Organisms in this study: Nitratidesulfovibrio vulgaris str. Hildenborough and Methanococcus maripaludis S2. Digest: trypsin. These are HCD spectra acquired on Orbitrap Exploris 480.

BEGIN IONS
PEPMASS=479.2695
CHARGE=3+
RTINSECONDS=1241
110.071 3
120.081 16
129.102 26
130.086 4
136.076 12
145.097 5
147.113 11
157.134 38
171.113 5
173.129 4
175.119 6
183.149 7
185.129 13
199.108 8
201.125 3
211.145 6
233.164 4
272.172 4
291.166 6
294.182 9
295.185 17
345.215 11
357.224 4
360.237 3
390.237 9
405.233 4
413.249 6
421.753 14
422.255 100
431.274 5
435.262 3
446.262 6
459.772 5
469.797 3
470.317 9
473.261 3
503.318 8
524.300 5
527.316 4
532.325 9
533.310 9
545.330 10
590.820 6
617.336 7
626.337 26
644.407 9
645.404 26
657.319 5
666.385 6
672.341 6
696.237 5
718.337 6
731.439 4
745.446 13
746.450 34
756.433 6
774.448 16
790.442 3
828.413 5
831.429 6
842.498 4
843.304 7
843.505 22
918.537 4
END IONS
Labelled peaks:
mz,ion
129.102,y1-H2O
130.086,y1-NH3
136.076,immonium Y
147.113,y1
291.166,y3
390.237,y4
473.261,prec-H2O^3
503.318,y5
657.319,b6
666.385,y6
Likeliest peptide: IKQGDDLYLVGSK [90%]
Monoisotopic mass: 1434.7718 Da | Precursor mass error: +10.3 ppm | Explained intensity: 14% | Bonds covered: 6 of 12 | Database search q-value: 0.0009